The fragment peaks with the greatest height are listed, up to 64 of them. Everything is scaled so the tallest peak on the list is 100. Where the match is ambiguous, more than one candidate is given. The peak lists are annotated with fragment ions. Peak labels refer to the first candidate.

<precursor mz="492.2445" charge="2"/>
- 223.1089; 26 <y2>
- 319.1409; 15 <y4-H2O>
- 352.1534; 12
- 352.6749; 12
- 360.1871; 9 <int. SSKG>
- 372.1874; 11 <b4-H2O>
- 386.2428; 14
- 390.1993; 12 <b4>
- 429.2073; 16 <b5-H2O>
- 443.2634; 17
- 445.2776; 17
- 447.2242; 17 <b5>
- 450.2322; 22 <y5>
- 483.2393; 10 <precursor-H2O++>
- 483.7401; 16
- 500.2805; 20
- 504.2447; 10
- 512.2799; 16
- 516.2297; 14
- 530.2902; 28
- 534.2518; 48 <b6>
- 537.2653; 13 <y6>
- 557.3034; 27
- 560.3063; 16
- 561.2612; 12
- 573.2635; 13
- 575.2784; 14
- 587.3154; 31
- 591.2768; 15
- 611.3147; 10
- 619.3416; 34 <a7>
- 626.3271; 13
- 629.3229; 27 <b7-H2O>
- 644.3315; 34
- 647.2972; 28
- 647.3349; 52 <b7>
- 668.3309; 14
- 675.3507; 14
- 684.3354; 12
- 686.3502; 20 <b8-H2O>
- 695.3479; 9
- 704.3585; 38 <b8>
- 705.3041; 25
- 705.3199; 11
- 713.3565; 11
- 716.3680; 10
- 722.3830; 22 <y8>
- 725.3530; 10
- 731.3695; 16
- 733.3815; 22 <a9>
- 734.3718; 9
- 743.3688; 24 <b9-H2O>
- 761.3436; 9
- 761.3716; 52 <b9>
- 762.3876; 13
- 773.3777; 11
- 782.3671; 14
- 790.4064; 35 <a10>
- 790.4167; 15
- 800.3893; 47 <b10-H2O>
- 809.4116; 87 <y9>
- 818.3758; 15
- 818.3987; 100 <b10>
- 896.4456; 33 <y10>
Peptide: SSSKGSLGGGF
How sure: very strong
Runners-up: nothing close
Backbone bonds with an ion: 10 of 10; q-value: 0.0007; Protein's organism: Homo sapiens; Termini: one end was not made by the enzyme

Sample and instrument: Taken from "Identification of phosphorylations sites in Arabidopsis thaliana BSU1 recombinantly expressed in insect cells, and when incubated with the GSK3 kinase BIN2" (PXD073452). Taxon: Arabidopsis thaliana. Protein cleavage by chymotrypsin.